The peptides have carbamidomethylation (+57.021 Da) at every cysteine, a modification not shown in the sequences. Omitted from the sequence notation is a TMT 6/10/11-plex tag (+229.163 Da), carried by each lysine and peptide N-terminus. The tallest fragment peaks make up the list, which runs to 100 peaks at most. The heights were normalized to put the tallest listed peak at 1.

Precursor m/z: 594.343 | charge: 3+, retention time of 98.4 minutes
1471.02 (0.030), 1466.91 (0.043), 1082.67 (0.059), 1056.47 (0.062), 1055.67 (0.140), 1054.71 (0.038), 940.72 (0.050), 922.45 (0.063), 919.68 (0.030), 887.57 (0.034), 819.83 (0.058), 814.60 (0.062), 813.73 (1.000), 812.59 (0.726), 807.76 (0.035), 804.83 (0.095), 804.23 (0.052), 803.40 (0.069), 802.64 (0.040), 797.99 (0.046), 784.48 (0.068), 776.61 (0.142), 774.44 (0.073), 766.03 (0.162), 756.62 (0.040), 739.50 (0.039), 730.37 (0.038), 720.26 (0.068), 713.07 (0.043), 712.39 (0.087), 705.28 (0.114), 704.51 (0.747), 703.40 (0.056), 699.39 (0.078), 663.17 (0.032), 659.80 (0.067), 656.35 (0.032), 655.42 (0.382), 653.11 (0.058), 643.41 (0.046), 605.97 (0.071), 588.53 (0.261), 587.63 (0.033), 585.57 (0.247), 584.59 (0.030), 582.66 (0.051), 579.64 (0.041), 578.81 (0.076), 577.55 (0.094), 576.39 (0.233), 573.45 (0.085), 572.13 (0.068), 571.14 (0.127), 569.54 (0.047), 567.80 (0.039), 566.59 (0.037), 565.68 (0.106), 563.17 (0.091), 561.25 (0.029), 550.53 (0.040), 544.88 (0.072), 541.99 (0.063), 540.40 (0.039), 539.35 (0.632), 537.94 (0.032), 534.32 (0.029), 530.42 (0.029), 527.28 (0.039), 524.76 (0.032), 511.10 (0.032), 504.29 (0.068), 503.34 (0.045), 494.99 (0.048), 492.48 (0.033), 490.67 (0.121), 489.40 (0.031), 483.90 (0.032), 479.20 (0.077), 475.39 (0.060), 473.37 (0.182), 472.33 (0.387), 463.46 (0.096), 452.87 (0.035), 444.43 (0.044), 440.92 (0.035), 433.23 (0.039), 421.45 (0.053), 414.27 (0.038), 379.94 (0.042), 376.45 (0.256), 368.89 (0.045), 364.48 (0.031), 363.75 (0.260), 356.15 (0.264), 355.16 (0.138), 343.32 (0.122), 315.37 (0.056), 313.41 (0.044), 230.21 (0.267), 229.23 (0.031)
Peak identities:
y1	376.45
y2	463.46
y4	704.51
y5²⁺	421.45
y7	1082.67
y7²⁺	541.99
y8²⁺	605.97
y9²⁺	655.42
b1	343.32
b2	472.33
b4	699.39
b5	812.59
b6	940.72
b7²⁺	539.35
b10²⁺	703.40
y3-H2O	573.45
a1	315.37
a2	444.43
precursor-H2O³⁺	588.53
ID: LEVQLQDLQSK, carrying a sodium ion in place of a proton (+21.982 Da) at an undetermined site (prob. 90%)
Species: Mus musculus
Precursor neutral mass: 1780.007 Da

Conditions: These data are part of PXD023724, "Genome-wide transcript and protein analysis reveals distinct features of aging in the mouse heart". Sample source (organism): Mus musculus. Conditions of this sample: strain: Diversity Outbred; material: heart; mixed in run: 10 mice of ages 6, 12 and 18 months, both sexes. Proteolysis was carried out with trypsin. Tandem mass spectra were obtained on Orbitrap Fusion by means of CID fragmentation. Low-resolution MS/MS; allow 0.5 m/z on fragment masses.